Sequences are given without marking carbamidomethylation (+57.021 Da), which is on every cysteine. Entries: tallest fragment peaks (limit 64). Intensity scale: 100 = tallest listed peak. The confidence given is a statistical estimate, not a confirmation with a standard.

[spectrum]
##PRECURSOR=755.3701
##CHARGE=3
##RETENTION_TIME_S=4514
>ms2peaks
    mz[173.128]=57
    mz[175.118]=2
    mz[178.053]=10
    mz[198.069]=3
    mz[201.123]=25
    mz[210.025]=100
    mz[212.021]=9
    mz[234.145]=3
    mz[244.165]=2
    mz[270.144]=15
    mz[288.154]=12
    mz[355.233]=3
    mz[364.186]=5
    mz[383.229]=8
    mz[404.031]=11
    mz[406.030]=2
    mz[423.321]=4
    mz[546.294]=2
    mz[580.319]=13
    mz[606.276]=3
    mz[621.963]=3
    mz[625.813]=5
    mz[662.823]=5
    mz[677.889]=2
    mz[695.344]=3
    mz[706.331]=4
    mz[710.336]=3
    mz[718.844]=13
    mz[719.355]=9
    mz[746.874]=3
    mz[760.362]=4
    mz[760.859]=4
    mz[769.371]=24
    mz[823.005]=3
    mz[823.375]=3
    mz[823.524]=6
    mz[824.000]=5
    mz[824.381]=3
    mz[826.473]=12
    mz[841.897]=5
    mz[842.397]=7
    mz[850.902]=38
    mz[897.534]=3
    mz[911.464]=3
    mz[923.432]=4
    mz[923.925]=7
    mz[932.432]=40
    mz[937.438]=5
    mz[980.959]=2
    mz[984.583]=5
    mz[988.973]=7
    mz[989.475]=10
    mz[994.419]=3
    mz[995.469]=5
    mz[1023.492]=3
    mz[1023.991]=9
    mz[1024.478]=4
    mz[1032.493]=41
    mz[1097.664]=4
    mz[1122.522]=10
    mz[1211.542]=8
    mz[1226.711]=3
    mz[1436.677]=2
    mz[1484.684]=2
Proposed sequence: SISLYYTGEKGQNQDYRGGK [secure]
PTMs: none | Formula: C98H150N28O34 | Cleavages seen: 11 of 19 | From protein: Nucleolin (NCL, P19338) | Order taken from the database: S1-I2, G8-E9, G11-Q12, N13-Q14, Y16-K20
Fragment ions: 173.128 = a2, 201.123 = b2, 270.144 = b3-H2O, 288.154 = b3, 364.186 = SLY internal, 383.229 = b4-H2O, 546.294 = b5-H2O, 580.319 = y5, 625.813 = y11^2, 695.344 = y6, 710.336 = y13-NH3^2, 718.844 = y13^2, 760.362 = y14-H2O^2, 760.859 = y14-NH3^2, 769.371 = y14^2, 841.897 = y15-H2O^2, 842.397 = y15-NH3^2, 850.902 = y15^2, 923.432 = y16-H2O^2, 923.925 = y16-NH3^2, 932.432 = y16^2, 937.438 = y8, 988.973 = y17^2, 989.475 = y17^2 13C, 1023.492 = y18-H2O^2, 1032.493 = y18^2, 1122.522 = y10, 1436.677 = y13

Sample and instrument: The study covers Homo sapiens and Mus musculus. Proteolysis: trypsin. For these measurements the instrument was Q Exactive.